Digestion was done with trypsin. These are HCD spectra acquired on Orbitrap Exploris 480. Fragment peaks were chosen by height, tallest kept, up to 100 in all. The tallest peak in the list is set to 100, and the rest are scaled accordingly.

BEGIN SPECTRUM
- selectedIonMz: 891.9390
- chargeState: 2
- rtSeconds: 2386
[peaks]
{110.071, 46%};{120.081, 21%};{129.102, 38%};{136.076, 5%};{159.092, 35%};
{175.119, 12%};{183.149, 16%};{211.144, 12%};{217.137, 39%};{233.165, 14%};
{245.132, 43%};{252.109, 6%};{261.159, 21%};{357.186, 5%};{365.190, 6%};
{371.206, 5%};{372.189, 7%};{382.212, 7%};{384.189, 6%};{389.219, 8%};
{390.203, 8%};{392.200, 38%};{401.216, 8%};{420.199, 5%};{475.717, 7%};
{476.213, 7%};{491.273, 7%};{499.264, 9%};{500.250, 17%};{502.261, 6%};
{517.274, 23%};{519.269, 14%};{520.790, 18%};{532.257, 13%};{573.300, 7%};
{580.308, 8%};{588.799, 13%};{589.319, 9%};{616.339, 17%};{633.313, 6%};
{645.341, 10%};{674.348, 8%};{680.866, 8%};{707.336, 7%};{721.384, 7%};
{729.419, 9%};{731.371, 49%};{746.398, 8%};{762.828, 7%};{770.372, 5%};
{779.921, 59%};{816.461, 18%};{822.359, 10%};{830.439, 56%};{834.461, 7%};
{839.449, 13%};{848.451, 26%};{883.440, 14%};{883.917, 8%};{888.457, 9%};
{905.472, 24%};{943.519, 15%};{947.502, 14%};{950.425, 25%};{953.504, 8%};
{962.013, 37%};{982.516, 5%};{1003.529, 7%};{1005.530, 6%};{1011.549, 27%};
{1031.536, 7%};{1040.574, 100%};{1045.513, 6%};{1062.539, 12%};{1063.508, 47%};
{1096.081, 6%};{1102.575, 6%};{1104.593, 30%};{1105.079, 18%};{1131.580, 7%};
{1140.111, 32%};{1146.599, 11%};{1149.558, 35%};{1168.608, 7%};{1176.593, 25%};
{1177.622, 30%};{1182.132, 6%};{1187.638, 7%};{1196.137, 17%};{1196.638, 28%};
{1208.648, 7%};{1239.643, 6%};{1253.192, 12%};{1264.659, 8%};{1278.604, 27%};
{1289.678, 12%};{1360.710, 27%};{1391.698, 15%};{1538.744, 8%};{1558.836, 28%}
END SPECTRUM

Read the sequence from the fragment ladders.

Neutral mass 1781.863 Da (precursor m/z 891.9390, 2+).

Here is the y series, read from the C-terminus and starting from water plus a proton (19.018):
y2 261.159: +242.141 = a gap (could be E + L/I, or K + N, in either order)
y3 389.219: +128.060 = Q
y4 517.274: +128.055 = Q
y5 616.339: +99.065 = V
y6 729.419: +113.080 = L/I
y7 816.461: +87.042 = S
y8 947.502: +131.041 = M
y9 1062.539: +115.037 = D
y10 1149.558: +87.019 = S
y11 1278.604: +129.046 = E
y12 1391.698: +113.094 = L/I
Last y -> MH+ (whole peptide): 391.17 = unidentified residues

b series, read from the N-terminus, beginning at a proton (1.007):
b2 245.132: +244.125 = a gap (could be F + P, or L/I + M, in either order)
b3 392.200: +147.068 = F

These singly charged ions give only part of the sequence: [244.125 Da]FLESDMSLVQQ[242.141 Da]. L is written for L/I.

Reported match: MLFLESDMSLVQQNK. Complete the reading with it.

ML accounts for the 244.125 gap (calc. 244.125).
NK accounts for the 242.141 gap (calc. 242.138).
Peptide mass: 1781.869 Da (calculated).

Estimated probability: 90%
Annotation: immonium F at 120.08, y_1-H2O at 129.10, a_2 at 217.14, b_2 at 245.13, y_2 at 261.16, y_3-H2O at 371.21, y_3-NH3 at 372.19, y_3 at 389.22, internal FLE at 390.20, b_3 at 392.20, y_4-H2O at 499.26, y_4-NH3 at 500.25, y_4 at 517.27, y_5 at 616.34, y_6 at 729.42, y_7 at 816.46, precursor-NH3++ at 883.44, y_8 at 947.50, y_9-NH3 at 1045.51, y_9 at 1062.54, y_10 at 1149.56, y_11 at 1278.60, y_12 at 1391.70, y_13 at 1538.74